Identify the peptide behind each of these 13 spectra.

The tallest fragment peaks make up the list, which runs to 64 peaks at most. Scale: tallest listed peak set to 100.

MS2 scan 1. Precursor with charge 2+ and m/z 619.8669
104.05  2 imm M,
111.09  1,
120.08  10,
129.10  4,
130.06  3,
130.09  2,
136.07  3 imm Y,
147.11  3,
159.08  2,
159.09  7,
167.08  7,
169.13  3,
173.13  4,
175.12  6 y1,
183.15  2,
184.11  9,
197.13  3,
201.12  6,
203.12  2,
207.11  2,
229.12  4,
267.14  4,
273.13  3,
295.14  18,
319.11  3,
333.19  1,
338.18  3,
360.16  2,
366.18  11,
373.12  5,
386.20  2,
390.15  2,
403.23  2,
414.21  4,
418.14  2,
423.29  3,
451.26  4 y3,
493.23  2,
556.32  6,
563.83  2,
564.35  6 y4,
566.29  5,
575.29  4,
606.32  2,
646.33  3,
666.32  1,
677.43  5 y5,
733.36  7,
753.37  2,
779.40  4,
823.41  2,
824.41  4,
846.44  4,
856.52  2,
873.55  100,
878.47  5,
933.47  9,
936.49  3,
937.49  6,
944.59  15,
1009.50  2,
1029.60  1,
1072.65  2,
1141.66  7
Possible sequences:
1. KSMSKLLYIR | 90%
Molecular formula: C56H99N15O14S; Calculated mass: 1237.7217 Da; Precursor mass error: -1.9 ppm

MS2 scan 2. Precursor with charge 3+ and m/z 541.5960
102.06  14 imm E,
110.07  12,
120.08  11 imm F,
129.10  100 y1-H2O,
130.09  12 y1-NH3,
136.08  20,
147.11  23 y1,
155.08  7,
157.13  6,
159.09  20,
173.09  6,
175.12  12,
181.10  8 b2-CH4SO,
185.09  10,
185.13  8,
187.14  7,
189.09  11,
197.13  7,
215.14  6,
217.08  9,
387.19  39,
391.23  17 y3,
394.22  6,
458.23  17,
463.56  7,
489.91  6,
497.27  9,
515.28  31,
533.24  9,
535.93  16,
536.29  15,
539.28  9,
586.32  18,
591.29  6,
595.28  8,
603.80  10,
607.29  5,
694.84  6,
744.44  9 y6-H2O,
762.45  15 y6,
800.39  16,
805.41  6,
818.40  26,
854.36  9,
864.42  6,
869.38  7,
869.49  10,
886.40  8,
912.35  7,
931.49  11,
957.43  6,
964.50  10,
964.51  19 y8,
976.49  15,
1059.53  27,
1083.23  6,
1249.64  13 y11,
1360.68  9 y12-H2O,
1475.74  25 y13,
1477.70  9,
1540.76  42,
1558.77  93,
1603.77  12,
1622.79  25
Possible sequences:
1. M[Oxidation]PEDGLSDDKKPFK | 90%
Molecular formula: C70H111N17O25S; Calculated mass: 1621.7658 Da; Precursor mass error: +0.2 ppm

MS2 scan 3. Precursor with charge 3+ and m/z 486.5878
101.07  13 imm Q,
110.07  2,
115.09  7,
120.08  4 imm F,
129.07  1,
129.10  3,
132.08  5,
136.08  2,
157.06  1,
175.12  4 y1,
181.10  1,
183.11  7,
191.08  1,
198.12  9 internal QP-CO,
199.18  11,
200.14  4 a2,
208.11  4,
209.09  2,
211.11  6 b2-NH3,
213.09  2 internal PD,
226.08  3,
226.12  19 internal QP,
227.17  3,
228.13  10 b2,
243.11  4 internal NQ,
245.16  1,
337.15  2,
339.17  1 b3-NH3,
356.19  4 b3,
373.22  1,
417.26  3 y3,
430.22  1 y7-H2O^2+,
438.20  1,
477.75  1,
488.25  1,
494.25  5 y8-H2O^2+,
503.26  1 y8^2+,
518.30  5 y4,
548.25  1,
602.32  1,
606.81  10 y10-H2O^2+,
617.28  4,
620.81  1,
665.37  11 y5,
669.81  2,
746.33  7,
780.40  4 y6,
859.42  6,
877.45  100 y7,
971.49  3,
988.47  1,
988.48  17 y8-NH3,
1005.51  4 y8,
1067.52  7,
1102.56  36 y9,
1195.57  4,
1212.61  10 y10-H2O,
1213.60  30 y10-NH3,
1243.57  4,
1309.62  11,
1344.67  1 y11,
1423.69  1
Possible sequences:
1. LNQPQPDFTKNR | 99%
Molecular formula: C63H100N20O20; Calculated mass: 1456.7423 Da; Precursor mass error: -0.5 ppm

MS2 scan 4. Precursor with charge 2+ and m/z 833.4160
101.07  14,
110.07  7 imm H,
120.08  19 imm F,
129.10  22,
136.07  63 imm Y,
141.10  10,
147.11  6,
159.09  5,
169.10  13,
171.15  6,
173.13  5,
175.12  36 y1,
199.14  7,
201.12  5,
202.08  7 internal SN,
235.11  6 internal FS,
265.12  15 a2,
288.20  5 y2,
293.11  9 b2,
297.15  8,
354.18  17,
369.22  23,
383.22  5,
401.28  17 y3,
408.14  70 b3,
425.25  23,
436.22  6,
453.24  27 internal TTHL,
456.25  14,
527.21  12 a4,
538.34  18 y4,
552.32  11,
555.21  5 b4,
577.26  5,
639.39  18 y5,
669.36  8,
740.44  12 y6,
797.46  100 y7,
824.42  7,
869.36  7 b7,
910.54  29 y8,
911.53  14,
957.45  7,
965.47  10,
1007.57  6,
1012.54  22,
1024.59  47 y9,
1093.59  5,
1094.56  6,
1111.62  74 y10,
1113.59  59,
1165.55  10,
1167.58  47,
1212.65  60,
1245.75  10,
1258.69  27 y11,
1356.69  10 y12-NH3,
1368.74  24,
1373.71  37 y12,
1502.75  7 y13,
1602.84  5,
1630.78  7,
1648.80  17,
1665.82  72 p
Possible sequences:
1. YEDFSNLGTTHLLR | 99%
Molecular formula: C74H112N20O24; Calculated mass: 1664.8158 Da; Precursor mass error: +1.0 ppm

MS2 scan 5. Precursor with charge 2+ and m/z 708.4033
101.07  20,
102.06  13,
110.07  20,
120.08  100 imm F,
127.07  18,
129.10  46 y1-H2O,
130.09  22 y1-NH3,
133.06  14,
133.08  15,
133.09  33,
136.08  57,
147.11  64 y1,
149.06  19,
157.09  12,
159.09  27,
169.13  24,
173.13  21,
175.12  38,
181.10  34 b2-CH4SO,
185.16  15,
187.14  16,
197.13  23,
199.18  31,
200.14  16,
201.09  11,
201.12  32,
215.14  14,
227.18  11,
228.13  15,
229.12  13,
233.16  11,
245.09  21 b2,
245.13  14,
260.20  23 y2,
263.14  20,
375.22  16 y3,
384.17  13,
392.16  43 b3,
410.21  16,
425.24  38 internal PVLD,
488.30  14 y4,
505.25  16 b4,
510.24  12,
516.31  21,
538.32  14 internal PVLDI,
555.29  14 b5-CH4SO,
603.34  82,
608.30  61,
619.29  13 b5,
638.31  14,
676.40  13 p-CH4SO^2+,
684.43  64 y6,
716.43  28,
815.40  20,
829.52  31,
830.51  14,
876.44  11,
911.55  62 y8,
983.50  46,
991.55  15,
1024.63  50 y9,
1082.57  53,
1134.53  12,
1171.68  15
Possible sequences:
1. M[Oxidation]PFINIPVLDIK | 99%
Molecular formula: C67H110N14O17S; Calculated mass: 1414.7894 Da; Precursor mass error: +1.9 ppm

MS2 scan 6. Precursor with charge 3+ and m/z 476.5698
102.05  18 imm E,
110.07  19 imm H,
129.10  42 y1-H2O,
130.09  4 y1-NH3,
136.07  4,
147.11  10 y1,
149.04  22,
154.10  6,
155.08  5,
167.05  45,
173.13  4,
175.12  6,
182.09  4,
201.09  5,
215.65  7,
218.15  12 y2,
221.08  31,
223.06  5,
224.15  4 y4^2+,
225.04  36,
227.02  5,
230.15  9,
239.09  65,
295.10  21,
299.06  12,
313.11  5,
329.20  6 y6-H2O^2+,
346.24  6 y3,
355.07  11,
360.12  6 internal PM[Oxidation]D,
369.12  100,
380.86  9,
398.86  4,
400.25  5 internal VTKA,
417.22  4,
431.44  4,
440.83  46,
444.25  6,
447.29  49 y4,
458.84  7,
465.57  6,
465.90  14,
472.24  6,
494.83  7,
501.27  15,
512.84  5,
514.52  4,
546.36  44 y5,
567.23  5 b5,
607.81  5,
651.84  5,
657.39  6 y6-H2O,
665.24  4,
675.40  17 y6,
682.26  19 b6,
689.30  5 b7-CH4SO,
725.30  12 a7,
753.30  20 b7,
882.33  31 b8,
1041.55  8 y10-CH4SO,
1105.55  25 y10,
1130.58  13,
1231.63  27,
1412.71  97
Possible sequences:
1. ANHPM[Oxidation]DAEVTKAK | 99%
Molecular formula: C59H98N18O21S; Calculated mass: 1426.6875 Da; Precursor mass error: +0.1 ppm

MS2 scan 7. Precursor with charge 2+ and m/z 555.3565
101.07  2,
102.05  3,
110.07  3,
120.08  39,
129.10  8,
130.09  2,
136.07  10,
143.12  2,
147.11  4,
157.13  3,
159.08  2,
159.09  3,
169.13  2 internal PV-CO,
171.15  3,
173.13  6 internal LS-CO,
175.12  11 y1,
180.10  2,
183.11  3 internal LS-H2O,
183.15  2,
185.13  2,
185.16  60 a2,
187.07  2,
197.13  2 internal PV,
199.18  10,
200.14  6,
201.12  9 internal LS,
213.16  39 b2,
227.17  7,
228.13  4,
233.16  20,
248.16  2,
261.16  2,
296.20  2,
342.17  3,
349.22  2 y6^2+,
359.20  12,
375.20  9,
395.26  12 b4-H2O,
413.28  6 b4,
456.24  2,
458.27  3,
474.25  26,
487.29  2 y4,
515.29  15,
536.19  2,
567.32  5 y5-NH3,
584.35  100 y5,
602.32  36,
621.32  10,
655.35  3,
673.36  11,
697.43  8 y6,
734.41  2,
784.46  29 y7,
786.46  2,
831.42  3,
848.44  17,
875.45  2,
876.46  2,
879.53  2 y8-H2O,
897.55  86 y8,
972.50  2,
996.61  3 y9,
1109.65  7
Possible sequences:
1. LVLSLPVNVR | 99%
Molecular formula: C51H92N14O13; Calculated mass: 1108.6968 Da; Precursor mass error: +1.5 ppm

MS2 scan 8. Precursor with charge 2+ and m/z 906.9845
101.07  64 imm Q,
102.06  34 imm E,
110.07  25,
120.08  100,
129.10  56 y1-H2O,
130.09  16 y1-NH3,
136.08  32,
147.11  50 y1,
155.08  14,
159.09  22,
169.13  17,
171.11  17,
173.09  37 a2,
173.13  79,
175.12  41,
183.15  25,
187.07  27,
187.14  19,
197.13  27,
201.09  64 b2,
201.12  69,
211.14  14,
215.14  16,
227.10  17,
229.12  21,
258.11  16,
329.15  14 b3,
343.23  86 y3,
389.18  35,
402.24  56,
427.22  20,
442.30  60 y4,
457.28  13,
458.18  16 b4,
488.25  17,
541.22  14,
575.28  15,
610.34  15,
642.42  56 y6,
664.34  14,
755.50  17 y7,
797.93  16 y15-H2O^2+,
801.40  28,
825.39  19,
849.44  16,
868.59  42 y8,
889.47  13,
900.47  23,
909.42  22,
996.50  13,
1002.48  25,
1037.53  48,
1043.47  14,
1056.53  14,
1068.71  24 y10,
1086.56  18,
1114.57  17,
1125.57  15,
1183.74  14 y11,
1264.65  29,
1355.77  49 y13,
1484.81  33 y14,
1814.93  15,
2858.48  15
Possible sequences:
1. AEQEGDDSLLITVVPVK | 99%
Molecular formula: C79H133N19O29; Calculated mass: 1811.9517 Da; Precursor mass error: +1.5 ppm

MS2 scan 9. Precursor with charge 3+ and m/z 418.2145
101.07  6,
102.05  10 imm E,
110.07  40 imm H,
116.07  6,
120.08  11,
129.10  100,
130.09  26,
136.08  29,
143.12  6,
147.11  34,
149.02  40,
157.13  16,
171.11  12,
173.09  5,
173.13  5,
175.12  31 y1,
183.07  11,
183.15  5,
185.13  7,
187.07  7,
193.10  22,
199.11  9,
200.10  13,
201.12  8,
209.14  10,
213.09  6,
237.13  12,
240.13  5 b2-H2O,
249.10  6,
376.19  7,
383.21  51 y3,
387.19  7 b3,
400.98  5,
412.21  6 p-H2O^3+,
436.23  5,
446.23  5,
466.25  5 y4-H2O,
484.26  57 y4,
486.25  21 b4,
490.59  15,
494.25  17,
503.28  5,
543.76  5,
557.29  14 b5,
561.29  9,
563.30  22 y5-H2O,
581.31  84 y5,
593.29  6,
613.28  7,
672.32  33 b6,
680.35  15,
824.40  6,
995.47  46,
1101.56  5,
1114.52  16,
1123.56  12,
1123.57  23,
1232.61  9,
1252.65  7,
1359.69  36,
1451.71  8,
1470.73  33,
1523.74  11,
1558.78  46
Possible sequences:
1. KEEVADPTAHR | 99%
Molecular formula: C52H85N17O19; Calculated mass: 1251.6208 Da; Precursor mass error: +0.7 ppm

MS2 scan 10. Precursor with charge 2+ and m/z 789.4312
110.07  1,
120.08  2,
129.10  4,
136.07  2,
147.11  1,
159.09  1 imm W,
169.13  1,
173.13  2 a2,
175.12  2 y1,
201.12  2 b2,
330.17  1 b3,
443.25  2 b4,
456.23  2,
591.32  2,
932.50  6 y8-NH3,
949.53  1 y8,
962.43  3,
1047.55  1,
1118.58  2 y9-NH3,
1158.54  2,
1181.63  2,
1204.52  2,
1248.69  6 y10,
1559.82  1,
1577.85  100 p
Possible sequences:
1. SLELWPRPQQAPR | 90%
Molecular formula: C71H112N22O19; Calculated mass: 1576.8474 Da; Precursor mass error: +0.3 ppm

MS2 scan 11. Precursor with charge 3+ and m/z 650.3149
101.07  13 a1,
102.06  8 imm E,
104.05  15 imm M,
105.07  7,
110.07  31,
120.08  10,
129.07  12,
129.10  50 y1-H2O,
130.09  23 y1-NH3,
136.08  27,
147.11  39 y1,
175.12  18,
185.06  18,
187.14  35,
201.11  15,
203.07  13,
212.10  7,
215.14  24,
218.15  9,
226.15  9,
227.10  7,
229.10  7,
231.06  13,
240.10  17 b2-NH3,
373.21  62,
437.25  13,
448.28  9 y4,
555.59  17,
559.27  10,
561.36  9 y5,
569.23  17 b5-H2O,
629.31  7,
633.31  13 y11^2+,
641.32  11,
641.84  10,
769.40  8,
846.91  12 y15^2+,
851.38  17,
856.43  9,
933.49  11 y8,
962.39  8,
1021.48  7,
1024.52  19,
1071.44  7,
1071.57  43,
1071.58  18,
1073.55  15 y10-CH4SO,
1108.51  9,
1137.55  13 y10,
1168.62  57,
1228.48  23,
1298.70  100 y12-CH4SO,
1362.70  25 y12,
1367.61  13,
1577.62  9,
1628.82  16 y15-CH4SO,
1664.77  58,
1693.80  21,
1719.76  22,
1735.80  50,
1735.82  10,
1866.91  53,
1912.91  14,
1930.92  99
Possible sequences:
1. QQTDNPKGM[Oxidation]DEQLTSLK | 99%
Molecular formula: C79H133N23O32S; Calculated mass: 1947.9208 Da; Precursor mass error: +1.1 ppm

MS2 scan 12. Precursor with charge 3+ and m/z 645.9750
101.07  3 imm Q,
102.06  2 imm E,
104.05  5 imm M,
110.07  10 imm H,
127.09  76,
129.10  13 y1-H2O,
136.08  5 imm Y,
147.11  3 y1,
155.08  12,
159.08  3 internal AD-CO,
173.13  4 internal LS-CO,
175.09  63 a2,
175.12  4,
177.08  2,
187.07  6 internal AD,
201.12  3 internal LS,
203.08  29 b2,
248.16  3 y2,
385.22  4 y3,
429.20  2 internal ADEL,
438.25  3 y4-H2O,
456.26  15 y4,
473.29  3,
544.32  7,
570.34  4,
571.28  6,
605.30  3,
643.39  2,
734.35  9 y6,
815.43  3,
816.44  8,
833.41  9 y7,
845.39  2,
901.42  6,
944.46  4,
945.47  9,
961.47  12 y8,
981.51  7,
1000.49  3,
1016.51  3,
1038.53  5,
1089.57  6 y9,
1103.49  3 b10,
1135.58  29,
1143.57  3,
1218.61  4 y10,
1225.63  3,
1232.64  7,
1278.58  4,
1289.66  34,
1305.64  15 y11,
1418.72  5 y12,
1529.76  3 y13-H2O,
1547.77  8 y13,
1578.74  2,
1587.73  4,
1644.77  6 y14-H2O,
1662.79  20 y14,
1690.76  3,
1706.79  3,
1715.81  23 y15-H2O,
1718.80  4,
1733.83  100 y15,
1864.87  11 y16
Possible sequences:
1. AMADELSEKQVYDAHTK | 99%
Molecular formula: C82H130N22O30S; Calculated mass: 1934.9044 Da; Precursor mass error: -0.6 ppm

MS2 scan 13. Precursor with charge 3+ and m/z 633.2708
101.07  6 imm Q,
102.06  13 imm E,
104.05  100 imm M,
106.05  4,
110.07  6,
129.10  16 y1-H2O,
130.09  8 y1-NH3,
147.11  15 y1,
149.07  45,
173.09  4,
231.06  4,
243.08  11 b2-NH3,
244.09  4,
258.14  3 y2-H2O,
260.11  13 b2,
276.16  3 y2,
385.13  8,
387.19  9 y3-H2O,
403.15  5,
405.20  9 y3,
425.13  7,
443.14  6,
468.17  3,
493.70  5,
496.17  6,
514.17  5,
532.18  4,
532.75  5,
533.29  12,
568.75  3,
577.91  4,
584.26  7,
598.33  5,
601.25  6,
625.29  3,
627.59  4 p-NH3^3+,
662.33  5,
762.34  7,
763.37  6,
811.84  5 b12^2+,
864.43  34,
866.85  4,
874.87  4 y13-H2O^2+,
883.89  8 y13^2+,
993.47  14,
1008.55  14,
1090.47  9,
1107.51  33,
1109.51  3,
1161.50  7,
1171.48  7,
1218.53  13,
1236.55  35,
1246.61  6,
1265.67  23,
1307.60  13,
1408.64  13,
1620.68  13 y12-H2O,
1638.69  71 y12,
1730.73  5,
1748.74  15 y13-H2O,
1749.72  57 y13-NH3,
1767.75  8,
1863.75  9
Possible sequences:
1. MQEQEETM[Oxidation]WRQEEK | 90%
Molecular formula: C77H120N22O30S2; Calculated mass: 1896.7982 Da; Precursor mass error: -4.0 ppm

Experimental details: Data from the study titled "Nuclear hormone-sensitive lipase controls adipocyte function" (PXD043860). The sample was prepared from Homo sapiens. enzyme=trypsin. Measured on Q Exactive. Fragments with a clear isotope pattern were recalculated as singly charged ions.